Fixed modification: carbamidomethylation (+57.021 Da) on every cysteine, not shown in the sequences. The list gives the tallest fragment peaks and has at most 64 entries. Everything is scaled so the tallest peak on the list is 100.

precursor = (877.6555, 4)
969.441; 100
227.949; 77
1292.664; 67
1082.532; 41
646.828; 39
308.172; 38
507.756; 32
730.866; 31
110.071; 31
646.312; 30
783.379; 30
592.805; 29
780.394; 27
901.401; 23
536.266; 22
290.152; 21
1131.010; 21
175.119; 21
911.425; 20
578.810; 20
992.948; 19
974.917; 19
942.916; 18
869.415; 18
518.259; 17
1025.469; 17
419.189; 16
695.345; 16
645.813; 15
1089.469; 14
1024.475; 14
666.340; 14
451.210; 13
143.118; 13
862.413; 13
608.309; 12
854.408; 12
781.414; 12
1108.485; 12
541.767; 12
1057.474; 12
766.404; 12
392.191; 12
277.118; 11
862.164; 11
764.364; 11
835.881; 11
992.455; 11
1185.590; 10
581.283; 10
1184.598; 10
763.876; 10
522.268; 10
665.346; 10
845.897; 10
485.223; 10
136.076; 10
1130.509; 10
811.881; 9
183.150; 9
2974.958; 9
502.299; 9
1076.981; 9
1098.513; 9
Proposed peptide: AVHGKDGKDYIFEVM(+15.99)DCSM(+15.99)PLIGEHQVEDR - confident, 99%
Formula: C149H231N41O51S3 | Monoisotopic mass: 3506.5905 Da | Precursor mass error: +0.7 ppm | Explained intensity: 60% | Protein: Synapsin-2 (Syn2, Q64332) | Organism: Mus musculus | Observed mass: 3506.593 Da | Residues whose order the peaks leave open: A1-H3, G4-D6, K8-Y10, S18-M19, P20-L21, G23-E24, E28-D29
Peak annotations: 110.071 is Imm-H, 136.076 is Imm-Y, 143.118 is a(2), 175.119 is y(1), 277.118 is FE internal, 308.172 is b(3), 392.191 is y(6)^2, 419.189 is y(3), 485.223 is y(8)^2, 518.259 is y(4), 536.266 is b(10)^2, 541.767 is y(9)^2, 592.805 is b(11)^2, 608.309 is b(6), 646.312 is y(5), 646.828 is y(11)^2, 665.346 is b(7), 666.340 is b(12)^2, 730.866 is b(13)^2, 763.876 is y(13)^2, 780.394 is b(14)^2, 783.379 is y(6), 901.401 is y(15)^2, 911.425 is b(16)^2, 942.916 is y(16)-64^2, 969.441 is y(8), 974.917 is y(16)^2, 1082.532 is y(9), 1108.485 is b(19)^2, 1184.598 is b(11), 1292.664 is y(11)

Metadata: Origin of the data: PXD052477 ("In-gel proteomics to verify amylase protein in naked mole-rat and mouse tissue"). The study's record names Mus musculus and Heterocephalus glaber. Sample conditions: extract: in-gel tryptic digest. Digestion: trypsin. Instrument: Orbitrap Exploris 480 (fragmentation by HCD).